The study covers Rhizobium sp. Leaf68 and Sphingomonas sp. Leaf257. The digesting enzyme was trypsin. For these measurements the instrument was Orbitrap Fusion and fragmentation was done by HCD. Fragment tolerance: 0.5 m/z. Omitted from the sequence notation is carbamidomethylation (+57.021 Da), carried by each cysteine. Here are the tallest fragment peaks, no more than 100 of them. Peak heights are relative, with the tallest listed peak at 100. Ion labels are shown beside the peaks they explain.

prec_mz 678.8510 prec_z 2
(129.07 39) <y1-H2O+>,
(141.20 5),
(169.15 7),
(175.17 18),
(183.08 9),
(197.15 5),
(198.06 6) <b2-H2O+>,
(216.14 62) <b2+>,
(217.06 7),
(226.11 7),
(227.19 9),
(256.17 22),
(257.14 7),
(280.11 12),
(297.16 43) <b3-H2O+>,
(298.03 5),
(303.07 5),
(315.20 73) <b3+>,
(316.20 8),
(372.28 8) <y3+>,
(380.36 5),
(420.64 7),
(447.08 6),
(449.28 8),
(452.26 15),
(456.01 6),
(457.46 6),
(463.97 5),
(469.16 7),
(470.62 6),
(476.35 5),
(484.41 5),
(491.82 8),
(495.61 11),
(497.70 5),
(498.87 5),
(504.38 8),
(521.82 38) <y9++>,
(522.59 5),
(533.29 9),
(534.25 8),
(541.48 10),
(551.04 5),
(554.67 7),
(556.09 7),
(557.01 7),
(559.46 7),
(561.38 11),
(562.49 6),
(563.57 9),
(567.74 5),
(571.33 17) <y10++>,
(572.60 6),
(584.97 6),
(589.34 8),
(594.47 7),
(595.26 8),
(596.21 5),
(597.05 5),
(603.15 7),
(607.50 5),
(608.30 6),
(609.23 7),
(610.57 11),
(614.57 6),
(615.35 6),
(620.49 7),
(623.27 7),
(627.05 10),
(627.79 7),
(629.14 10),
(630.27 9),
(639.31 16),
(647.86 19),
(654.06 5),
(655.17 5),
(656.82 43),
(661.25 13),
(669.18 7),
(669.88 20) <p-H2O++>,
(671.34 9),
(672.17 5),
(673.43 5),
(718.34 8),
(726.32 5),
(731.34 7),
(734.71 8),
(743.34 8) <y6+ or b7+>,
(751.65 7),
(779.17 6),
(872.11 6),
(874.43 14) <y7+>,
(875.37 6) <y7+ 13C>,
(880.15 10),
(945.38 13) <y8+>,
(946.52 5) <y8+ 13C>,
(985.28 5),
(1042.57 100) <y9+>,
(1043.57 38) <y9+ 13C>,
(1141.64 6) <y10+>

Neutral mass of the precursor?
(m/z − 1.00728) × 2 = 1355.687 Da.

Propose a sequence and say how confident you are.
SKVPAMEQNPQK
Confidence in the match: very high

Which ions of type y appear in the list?
y3, y7, y8, y9 and y10.

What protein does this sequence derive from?
Small ribosomal subunit protein uS12 (rpsL, A0ABU5LVC2, Sphingomonas sanguinis), residues 19 to 30; number of other genes with the same peptide: 1.

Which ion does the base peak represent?
That peak, m/z 1042.57, is y9+: the last 9 residues (PAMEQNPQK), charge 1+.